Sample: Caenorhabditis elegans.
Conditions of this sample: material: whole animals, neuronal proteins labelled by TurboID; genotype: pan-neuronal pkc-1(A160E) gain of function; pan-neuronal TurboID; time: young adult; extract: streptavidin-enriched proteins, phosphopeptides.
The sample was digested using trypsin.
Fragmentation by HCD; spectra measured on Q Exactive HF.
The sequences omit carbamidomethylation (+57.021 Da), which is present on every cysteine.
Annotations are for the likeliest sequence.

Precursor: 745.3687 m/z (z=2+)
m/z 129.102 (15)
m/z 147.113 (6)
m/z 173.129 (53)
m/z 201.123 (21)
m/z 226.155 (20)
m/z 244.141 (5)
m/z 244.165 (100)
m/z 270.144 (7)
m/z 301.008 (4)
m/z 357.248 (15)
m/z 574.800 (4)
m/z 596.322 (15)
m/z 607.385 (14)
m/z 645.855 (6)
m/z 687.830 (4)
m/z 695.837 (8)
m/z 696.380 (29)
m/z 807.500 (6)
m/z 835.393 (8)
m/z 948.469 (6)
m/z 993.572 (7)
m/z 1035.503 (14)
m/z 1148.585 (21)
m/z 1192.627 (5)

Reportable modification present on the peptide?
Reportable modification: yes; phosphorylation on S3.

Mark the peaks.
m/z 147.113: y1
m/z 244.165: y2
m/z 357.248: y3
m/z 807.500: y7
m/z 993.572: y9
m/z 201.123: b2
m/z 129.102: y1-H2O
m/z 226.155: y2-H2O
m/z 596.322: y11-H3PO4^2
m/z 645.855: y12-H3PO4^2
m/z 270.144: b3-H3PO4
m/z 1035.503: b10-H3PO4
m/z 1148.585: b11-H3PO4
m/z 574.800: b11-H3PO4^2
m/z 173.129: a2
m/z 696.380: precursor-H3PO4^2

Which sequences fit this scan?
TVS[+79.9663]EGETVHLLPK
Match probability: 99%